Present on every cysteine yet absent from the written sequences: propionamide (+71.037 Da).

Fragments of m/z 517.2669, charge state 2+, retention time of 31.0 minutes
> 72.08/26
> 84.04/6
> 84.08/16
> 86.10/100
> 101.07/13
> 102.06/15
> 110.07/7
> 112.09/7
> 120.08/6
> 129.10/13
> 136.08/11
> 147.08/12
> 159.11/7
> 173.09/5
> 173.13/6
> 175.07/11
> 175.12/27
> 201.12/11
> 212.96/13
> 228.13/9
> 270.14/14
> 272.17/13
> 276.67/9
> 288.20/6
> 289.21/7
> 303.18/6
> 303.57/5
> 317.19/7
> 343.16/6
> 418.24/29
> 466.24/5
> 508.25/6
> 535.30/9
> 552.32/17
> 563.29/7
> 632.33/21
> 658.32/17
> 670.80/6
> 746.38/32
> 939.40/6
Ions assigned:
* 175.12 = y(1) +R
* 317.19 = y(3) +AA
* 418.24 = y(4) +T
* 632.33 = y(6) +DV
* 746.38 = y(7) +N
* 175.07 = b(2) +SS
* 270.14 = b(3)-H2O
* 147.08 = a(2)
* 173.09 = int TA
* 173.13 = int SL-CO
* 201.12 = int SL
* 228.13 = int LN
* 72.08 = imm. V
* 86.10 = imm. L/I
* 112.09 = imm. R-NH3
Best hit: SSLNDVTAAR
Certainty: very strong, 99%
Calculated monoisotopic mass: 1032.5200 Da | Intensity explained: 58% | Bonds covered: 6 of 9 | Neutral mass: 1032.519 Da | Order taken from the database: D5-V6

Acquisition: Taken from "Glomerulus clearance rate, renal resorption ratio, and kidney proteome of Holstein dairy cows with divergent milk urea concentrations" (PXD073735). Derived from Bos taurus. Sample conditions: strain: German Holstein; material: kidney cortex and medulla; medium: total mixed ration, 15% crude protein. Peptides were produced with trypsin as the protease. Recorded on Q Exactive HF.